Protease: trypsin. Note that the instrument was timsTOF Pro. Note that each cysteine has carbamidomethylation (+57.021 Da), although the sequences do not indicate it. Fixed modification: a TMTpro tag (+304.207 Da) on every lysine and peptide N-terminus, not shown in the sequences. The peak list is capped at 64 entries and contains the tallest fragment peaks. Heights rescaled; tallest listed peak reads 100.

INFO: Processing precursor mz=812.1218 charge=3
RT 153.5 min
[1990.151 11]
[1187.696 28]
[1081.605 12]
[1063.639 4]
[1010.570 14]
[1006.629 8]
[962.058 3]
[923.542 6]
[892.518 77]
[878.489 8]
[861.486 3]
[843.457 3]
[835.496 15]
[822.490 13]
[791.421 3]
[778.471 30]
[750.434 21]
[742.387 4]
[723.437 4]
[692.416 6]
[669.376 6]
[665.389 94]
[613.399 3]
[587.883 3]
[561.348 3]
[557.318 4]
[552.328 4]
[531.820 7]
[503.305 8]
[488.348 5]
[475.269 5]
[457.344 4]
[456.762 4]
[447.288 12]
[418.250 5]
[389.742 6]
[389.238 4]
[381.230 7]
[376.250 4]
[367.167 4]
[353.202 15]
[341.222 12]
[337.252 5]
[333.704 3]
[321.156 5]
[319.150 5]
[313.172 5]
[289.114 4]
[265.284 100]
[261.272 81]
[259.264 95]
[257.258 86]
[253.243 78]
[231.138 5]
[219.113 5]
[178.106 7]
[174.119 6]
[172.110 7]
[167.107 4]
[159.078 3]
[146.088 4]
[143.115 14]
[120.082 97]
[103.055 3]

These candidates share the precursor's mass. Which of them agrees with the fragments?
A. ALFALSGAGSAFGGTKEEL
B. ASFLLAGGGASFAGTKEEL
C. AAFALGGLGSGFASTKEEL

Chosen: C (AAFALGGLGSGFASTKEEL). The b and y ions that match come to 3 for A, 4 for B and 10 for C.

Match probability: 99%
Marked peaks: 822.490 y4, 923.542 y5 +T, 1010.570 y6 +S, 1081.605 y7 +A, 376.250 b1 +A, 447.288 b2 +A, 665.389 b4 +FA, 778.471 b5 +L, 835.496 b6 +G, 892.518 b7 +G, 791.421 y13-18^2+, 750.434 int STKE, 120.082 imm F